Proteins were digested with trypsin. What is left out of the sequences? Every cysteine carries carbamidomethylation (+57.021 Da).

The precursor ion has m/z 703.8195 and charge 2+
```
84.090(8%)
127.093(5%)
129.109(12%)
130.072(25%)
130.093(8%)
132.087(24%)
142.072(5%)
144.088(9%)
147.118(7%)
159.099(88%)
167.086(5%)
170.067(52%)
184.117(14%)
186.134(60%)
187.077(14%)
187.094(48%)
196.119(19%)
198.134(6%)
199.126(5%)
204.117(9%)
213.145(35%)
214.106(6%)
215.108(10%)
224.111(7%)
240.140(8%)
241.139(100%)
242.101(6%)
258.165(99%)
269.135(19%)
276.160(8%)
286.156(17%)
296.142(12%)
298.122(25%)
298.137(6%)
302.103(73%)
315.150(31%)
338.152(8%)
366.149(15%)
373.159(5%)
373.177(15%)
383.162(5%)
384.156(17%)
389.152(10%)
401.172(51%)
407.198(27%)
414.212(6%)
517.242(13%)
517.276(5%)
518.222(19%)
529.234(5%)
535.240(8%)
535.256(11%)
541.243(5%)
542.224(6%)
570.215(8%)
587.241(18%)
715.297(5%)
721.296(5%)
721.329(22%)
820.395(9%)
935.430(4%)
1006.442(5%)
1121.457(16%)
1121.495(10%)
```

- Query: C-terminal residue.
  Lysine, K.

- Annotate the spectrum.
  147.118 -> y1 +K; 276.160 -> y2 +E; 407.198 -> y3 +M; 535.256 -> y4 +Q; 721.329 -> y5 +W; 820.395 -> y6 +V; 935.430 -> y7 +D; 1006.442 -> y8 +A; 1121.495 -> y9 +D; 286.156 -> b2 +WV; 401.172 -> b3 +D; 587.241 -> b5 +AD; 517.242 -> y4-H2O; 518.222 -> y4-NH3; 383.162 -> b3-H2O; 258.165 -> a2; 373.177 -> a3; 302.103 -> internal-DAD; 389.152 -> internal-QME; 414.212 -> internal-VWQ; 529.234 -> internal-DVWQ

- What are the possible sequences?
  WVDADVWQMEK
Est. probability: 99%

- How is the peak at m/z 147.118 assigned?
  m/z 147.118 is labelled y1, which refers to the last residue (K), charge 1+.

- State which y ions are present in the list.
  y1, y2, y3, y4, y5, y6, y7, y8 and y9.

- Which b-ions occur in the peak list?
  b2, b3 and b5.